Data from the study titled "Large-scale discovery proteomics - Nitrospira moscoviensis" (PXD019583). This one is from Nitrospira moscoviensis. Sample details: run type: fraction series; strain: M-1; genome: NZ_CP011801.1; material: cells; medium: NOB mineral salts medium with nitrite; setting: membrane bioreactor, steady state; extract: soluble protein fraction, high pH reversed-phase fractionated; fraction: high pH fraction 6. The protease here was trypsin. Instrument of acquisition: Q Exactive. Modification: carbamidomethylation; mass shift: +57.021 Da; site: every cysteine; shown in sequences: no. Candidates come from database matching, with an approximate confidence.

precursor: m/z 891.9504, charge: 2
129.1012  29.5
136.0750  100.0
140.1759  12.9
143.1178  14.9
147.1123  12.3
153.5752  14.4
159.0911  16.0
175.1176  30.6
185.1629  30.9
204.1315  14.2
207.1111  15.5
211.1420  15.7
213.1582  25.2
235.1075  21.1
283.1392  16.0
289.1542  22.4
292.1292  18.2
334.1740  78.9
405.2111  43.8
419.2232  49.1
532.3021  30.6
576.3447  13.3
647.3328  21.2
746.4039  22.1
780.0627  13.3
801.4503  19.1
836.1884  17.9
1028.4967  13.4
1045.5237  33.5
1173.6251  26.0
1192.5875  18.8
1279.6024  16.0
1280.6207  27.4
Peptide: GLYAVSFGGGQVDITNGK
Assignment confidence: 0.99
Precursor error: -4.8 ppm
Intensity explained: 63%
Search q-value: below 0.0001
Protein match: Putative peptidase (tldD, A0A0K2GAC9)
Organism: Nitrospira moscoviensis
Measured neutral mass: 1781.886 Da
Order taken from the database: G1-Y3, V5-S6, G8-Q11, T15-N16
Assignments:
mz,ion
129.1012,y1-18
136.0750,imm. Y
143.1178,a2
147.1123,y1
204.1315,y2
207.1111,internal-YA-28
235.1075,internal-YA
292.1292,internal-SFG
334.1740,b3
405.2111,b4
419.2232,y4
532.3021,y5
647.3328,y6
746.4039,y7
1028.4967,y11-17
1045.5237,y11
1192.5875,y12